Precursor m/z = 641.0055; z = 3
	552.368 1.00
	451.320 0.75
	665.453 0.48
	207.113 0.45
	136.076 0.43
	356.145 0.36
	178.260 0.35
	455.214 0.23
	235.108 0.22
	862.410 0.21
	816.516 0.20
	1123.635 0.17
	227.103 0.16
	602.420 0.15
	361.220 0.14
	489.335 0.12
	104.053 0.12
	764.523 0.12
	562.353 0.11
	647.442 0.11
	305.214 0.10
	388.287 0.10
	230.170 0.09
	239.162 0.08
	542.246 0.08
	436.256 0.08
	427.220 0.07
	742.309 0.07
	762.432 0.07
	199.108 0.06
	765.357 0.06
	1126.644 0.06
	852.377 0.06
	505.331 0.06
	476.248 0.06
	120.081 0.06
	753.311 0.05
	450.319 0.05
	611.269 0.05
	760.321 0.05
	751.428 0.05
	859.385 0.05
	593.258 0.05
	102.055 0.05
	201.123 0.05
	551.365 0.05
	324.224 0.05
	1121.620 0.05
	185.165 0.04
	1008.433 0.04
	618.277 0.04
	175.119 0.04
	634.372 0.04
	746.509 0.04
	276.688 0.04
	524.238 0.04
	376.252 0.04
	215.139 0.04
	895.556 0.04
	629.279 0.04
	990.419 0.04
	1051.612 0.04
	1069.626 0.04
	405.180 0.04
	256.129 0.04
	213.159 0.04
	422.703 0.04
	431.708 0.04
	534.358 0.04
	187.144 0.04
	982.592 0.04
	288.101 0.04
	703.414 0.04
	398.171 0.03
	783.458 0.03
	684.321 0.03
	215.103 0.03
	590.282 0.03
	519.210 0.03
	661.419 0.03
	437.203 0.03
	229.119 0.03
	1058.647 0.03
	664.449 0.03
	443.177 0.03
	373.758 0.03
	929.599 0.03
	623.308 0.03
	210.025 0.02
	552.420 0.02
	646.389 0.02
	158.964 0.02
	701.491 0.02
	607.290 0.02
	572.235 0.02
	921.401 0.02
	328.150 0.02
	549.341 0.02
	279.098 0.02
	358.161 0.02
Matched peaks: y(2) = 552.368, y(1) = 451.320, y(3) = 665.453, a(2) = 207.113, imm(Y) = 136.076, int. PEE = 356.145, int. PEEV = 455.214, b(2) = 235.108, int. PE = 227.103, imm(M) = 104.053, y(4) = 764.523, y(3)-H2O = 647.442, tag ion = 305.214, int. PEEVS = 542.246, int. PE-CO = 199.108, b(7) = 852.377, imm(F) = 120.081, b(6) = 753.311, imm(E) = 102.055, int. EV-CO = 201.123, y(3)-H2O++ = 324.224, int. VL-CO = 185.165, b(9)-H2O = 1008.433, y(4)-H2O = 746.509, y(2)++ = 276.688, int. LT = 215.139, y(5) = 895.556, int. PEEVSS = 629.279, y(7)-H2O = 1051.612, y(7) = 1069.626, int. VSSM = 405.180, int. VL = 213.159, y(2)-H2O = 534.358, int. LT-CO = 187.144, y(6) = 982.592, b(3) = 398.171, int. YPEE = 519.210, int. EV = 229.119, y(4)-H2O++ = 373.758, b(8)-H2O = 921.401, int. EEV = 358.161
First choice: SFYPEEVSSMVLTK(tmtpro)
Probability: 0.99
Chemical formula: C81[13C]7H138N16[15N]2O27S
Calculated mass: 1919.9875 Da
Backbone bonds with an ion: 10 of 13
Protein: Heat shock cognate 71 kDa protein (Hspa8, P63017)
Location: 113-126
Order taken from the database: S1-F2, P4-E6

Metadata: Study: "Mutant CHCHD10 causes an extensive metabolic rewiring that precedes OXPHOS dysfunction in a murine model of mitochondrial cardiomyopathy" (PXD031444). The sample is from Mus musculus. Recorded for this sample: material: heart. The peptides come from proteins digested with trypsin. Instrument: Orbitrap Fusion Lumos, HCD.